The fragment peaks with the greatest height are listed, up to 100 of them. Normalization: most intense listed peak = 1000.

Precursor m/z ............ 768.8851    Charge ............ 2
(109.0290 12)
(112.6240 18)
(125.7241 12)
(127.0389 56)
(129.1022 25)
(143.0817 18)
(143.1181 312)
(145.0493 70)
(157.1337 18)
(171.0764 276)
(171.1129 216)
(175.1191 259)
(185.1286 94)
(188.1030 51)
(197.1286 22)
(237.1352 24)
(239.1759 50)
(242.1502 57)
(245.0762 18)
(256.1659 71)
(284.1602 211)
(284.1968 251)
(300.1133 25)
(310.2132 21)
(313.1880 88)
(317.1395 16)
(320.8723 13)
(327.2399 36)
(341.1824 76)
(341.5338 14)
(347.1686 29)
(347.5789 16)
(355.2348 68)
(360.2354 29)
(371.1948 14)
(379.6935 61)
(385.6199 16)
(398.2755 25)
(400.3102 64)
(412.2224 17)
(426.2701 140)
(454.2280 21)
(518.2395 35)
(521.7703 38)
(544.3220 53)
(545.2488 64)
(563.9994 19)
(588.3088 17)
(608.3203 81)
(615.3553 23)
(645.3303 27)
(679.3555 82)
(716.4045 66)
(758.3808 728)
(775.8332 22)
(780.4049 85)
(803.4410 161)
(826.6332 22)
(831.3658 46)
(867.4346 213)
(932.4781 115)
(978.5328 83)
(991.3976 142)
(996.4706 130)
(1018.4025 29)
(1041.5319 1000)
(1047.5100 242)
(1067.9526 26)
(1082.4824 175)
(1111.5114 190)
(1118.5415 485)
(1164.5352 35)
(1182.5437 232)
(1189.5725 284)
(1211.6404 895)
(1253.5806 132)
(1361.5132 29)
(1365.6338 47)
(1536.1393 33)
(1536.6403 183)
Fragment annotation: 143.1181 a2 | 171.1129 b2 | 175.1191 y1 | 256.1659 internal-LAA | 284.1968 b3 | 327.2399 a4 | 355.2348 b4 | 360.2354 y3 | 371.1948 internal-LAAD | 398.2755 a5 | 426.2701 b5 | 544.3220 y5-CH4SO | 608.3203 y5 | 615.3553 y6-CH4SO | 679.3555 y6 | 716.4045 y7-CH4SO | 780.4049 y7 | 803.4410 y8-CH4SO | 867.4346 y8 | 932.4781 y9-CH4SO | 996.4706 y9 | 1047.5100 y10-CH4SO | 1111.5114 y10 | 1118.5415 y11-CH4SO | 1164.5352 y11-H2O | 1182.5437 y11 | 1253.5806 y12
Candidate peptides:
#1 GILAADESTATM(ox)GKR - 99%
PTMs: oxidation on M12
Elemental formula: C62H109N19O24S
Mass error: -3.7 ppm
Explained intensity: 41%
Protein match: Fructose-bisphosphate aldolase (P53442)
Protein positions: 29-43
Taxon: Schistosoma mansoni
Observed mass: 1535.756 Da
Order not fixed by the main ion series: G1-I2, T11-M12, G13-K14

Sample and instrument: Sampled organism(s): Schistosoma mansoni. The sample: material: esophageal fragment; time: adult, 45 days after mouse infection. Protein cleavage by trypsin.